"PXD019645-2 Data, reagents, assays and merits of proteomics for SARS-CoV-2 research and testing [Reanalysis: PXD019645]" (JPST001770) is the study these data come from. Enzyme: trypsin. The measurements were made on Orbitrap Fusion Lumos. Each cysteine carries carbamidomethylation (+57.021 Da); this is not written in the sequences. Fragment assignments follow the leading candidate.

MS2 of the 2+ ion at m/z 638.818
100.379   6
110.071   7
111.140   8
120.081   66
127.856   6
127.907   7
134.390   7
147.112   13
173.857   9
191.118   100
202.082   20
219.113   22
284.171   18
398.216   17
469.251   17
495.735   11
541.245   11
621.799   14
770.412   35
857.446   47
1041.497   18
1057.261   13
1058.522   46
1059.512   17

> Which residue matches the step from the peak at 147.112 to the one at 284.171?
It works out to 137.059, which fits histidine (H) (residue mass 137.059).

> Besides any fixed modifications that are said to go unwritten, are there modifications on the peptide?
None.

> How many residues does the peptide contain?
12 residues long.

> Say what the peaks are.
110.071 H immonium, 120.081 F immonium, 147.112 y1, 191.118 a2, 202.082 SN internal, 219.113 b2, 284.171 y2, 398.216 y3, 469.251 y4, 770.412 y7, 857.446 y8, 1041.497 y10-NH3, 1058.522 y10

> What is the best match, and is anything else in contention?
AFSNSSTLANHK
Certainty: very strong

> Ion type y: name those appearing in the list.
y1, y2, y3, y4, y7, y8 and y10.

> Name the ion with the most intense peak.
The peak at m/z 191.118 is assigned to a2, which represents the first 2 residues (AF), charge 1+, minus CO.